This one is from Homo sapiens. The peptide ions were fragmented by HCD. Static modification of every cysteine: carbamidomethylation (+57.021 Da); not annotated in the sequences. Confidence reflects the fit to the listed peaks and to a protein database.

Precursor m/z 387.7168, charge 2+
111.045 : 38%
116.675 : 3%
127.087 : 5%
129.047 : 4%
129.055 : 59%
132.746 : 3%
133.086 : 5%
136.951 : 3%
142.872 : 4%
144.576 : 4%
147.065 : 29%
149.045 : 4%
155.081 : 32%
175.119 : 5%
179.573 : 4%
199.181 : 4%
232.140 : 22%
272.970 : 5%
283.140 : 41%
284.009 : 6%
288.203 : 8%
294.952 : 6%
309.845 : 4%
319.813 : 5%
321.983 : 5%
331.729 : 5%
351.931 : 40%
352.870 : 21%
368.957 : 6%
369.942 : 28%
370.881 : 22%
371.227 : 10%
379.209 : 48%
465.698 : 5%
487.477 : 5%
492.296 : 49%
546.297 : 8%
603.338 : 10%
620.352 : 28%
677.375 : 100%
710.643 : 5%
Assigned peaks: 175.12 (y1) | 232.14 (y2) | 379.21 (y3) | 492.30 (y4) | 620.35 (y5) | 677.38 (y6) | 155.08 (b2) | 283.14 (b3) | 127.09 (a2)
Best match: PGQLFGR (99%)
Chemical formula: C35H55N11O9 | Monoisotopic mass: 773.4184 Da | Share of listed intensity explained: 47% | Bonds covered: 6 of 6 | Protein match: Tudor-interacting repair regulator protein (NUDT16L1, Q9BRJ7) | Species: Homo sapiens | Observed mass: 773.419 Da | Order not shown by the fragments: none